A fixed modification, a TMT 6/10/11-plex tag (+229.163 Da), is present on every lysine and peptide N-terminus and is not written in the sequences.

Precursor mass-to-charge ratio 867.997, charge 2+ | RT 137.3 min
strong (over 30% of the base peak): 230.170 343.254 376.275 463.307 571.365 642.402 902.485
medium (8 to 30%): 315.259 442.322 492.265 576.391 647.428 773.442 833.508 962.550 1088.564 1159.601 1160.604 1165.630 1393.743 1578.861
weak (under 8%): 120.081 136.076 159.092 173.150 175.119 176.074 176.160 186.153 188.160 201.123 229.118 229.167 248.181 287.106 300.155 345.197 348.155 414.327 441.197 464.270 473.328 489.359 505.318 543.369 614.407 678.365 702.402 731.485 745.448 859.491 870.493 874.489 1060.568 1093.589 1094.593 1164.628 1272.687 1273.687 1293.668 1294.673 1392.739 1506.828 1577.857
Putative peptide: IVEAMEWALSK
Probability: 0.99
PTMs: only the fixed ones; Share of listed intensity explained: 83%; Cleavages seen: 10 of 10; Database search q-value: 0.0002; Source protein: apyrase (CG1961, Q9VZ33); Neutral mass: 1733.979 Da; Order taken from the database: none
Assignments: y1 +K 376.275, y2 +S 463.307, y3 +L 576.391, y4 +A 647.428, y5 +W 833.508, y6 +E 962.550, y7 +M 1093.589, y8 +A 1164.628, y9 +E 1293.668, y10 +V 1392.739, b1 +I 343.254, b2 +V 442.322, b3 +E 571.365, b4 +A 642.402, b5 +M 773.442, b6 +E 902.485, b7 +W 1088.564, b8 +A 1159.601, b9 +L 1272.687, a1 315.259, a2 414.327, a3 543.369, a4 614.407, a5 745.448, a6 874.489, a7 1060.568, p-NH3 2+ 859.491, LS internal 201.123, VE internal 229.118, VEA internal 300.155, imm. W 159.092, tag ion 230.170, y7 isotope 1094.593, b8 isotope 1160.604, y8 isotope 1165.630, b9 isotope 1273.687, y9 isotope 1294.673, y10 isotope 1393.743

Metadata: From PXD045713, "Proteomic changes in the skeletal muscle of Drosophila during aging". The specimen is from Drosophila melanogaster. Experimental condition: run type: fraction series; strain: w1118; material: thorax (skeletal muscle), male; mixed conditions: age 1 week and 8 weeks; fraction: 14. The proteins had been digested by trypsin. These are HCD spectra acquired on Orbitrap Fusion.